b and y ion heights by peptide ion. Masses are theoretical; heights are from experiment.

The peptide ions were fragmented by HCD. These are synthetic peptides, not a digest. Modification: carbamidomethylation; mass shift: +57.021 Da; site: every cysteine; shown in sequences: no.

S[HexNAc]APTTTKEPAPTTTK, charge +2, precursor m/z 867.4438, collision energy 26
147.11|2 = y1
248.16|3 = y2
362.16|2 = b2
547.31|8 = y5
686.87|100 = y13++
715.40|22 = y7
844.44|11 = y8
972.54|4 = y9
1073.58|7 = y10
1174.63|7 = y11
1372.73|9 = y13

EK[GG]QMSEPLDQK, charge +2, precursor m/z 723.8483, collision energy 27
147.11|21 = y1
275.17|28 = y2
372.19|20 = b2
390.20|17 = y3
500.25|15 = b3
503.28|3 = y4
538.26|3 = y9++
600.34|100 = y5
631.29|6 = b4
729.38|19 = y6
816.41|45 = y7
847.36|11 = b6
947.45|43 = y8
1057.50|9 = b8
1075.51|53 = y9
1172.53|13 = b9

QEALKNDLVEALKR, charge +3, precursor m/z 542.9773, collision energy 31
175.12|14 = y1
244.17|6 = y4++
258.11|3 = b2
303.21|6 = y2
308.69|11 = y5++
329.15|2 = b3
342.69|2 = b6++
358.23|16 = y6++
400.20|21 = b7++
414.77|9 = y7++
416.30|10 = y3
456.74|4 = b8++
472.28|3 = y8++
487.34|36 = y4
506.28|2 = b9++
529.30|7 = y9++
570.32|15 = b5
616.38|100 = y5
684.37|5 = b6
715.45|62 = y6
799.39|68 = b7
828.53|7 = y7
912.48|33 = b8
943.56|8 = y8
1011.55|4 = b9
1057.60|7 = y9

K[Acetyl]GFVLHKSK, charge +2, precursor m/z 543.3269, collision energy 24
147.11|65 = y1
228.13|57 = b2
234.14|100 = y2
362.24|68 = y3
375.20|94 = b3
426.76|12 = b7++
429.76|8 = y7++
470.27|44 = b8++
474.27|33 = b4
499.30|80 = y4
587.36|23 = b5
612.38|74 = y5
711.45|64 = y6
724.41|73 = b6
852.51|72 = b7
858.52|42 = y7
915.54|57 = y8
939.54|28 = b8

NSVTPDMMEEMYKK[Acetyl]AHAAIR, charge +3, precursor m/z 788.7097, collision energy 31
175.12|16 = y1
202.08|26 = b2
301.15|29 = b3
359.24|5 = y3
402.20|14 = b4
430.28|12 = y4
567.34|16 = y5
638.37|22 = y6
680.36|5 = y11++
744.89|5 = y12++
808.48|25 = y7
810.41|17 = y13++
875.93|21 = y14++
933.44|15 = y15++
936.57|19 = y8
981.97|100 = y16++
1032.49|49 = y17++
1082.02|13 = y18++
1099.64|21 = y9
1230.68|17 = y10
1359.72|10 = y11
1488.76|5 = y12
1619.80|4 = y13

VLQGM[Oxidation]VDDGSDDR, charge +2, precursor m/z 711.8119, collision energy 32
175.12|36 = y1
213.16|37 = b2
290.15|65 = y2
341.22|13 = b3
405.17|8 = y3
492.20|6 = y4
549.23|55 = y5
605.74|13 = y11++
662.28|16 = y12++
664.25|44 = y6
779.28|75 = y7
878.35|45 = y8
1025.38|13 = y9
1082.41|100 = y10
1210.46|20 = y11

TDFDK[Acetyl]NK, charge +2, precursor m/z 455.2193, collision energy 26
147.11|3 = y1
217.08|47 = b2
261.16|9 = y2
347.18|10 = y5++
364.15|1 = b3
431.26|18 = y3
546.29|32 = y4
693.36|100 = y5
808.38|31 = y6

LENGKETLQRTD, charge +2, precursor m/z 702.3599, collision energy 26
235.09|2 = y2
243.13|20 = b2
357.18|6 = b3
391.19|12 = y3
414.20|4 = b4
495.76|7 = y8++
519.25|15 = y4
524.28|11 = y9++
542.29|8 = b5
581.30|100 = y10++
585.32|19 = b10++
632.34|13 = y5
635.84|24 = b11++
645.82|28 = y11++
671.34|12 = b6
733.38|32 = y6
772.38|6 = b7
862.43|58 = y7
885.47|6 = b8
990.52|12 = y8
1013.53|6 = b9
1047.54|21 = y9
1161.59|20 = y10
1290.63|3 = y11

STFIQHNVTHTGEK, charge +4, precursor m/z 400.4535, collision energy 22
147.11|3 = y1
189.09|13 = b2
286.15|2 = y5++
384.19|2 = y10+++
386.20|1 = y7++
421.89|17 = y11+++
434.22|5 = y4
443.22|2 = y8++
470.91|100 = y12+++
504.59|13 = y13+++
511.75|12 = y9++
571.28|3 = y5
575.78|11 = y10++
632.33|12 = y11++
672.33|4 = y6
885.44|1 = y8